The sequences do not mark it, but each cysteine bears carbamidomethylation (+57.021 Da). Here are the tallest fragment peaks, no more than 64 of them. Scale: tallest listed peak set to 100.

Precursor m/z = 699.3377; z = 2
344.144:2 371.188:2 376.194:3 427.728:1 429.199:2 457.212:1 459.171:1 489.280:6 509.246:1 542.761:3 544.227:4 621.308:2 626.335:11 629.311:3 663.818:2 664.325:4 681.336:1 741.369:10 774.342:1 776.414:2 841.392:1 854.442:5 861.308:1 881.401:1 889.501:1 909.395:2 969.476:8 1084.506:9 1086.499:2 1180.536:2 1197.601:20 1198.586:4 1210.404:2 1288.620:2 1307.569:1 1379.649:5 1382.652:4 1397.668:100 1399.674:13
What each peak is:
344.144: int IDD
371.188: y6(2+)
376.194: y3
427.728: y7(2+)
429.199: b4
459.171: int DDID
489.280: y4
542.761: y9(2+)
544.227: b5
626.335: y5
663.818: y11(2+)
741.369: y6
854.442: y7
881.401: a8
909.395: b8
969.476: y8
1084.506: y9
1197.601: y10
1397.668: p
Rank 1: AEIDDIDHLSNR [almost certain]
Molecular formula: C57H92N18O23 | Precursor mass error: +1.8 ppm | Organism: Flavobacterium johnsoniae | Measured neutral mass: 1396.661 Da | Order not shown by the fragments: S10-R12

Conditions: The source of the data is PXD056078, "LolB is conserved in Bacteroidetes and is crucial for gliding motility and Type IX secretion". The analysed material came from Flavobacterium johnsoniae. The digesting enzyme was trypsin. Which instrument? timsTOF Pro.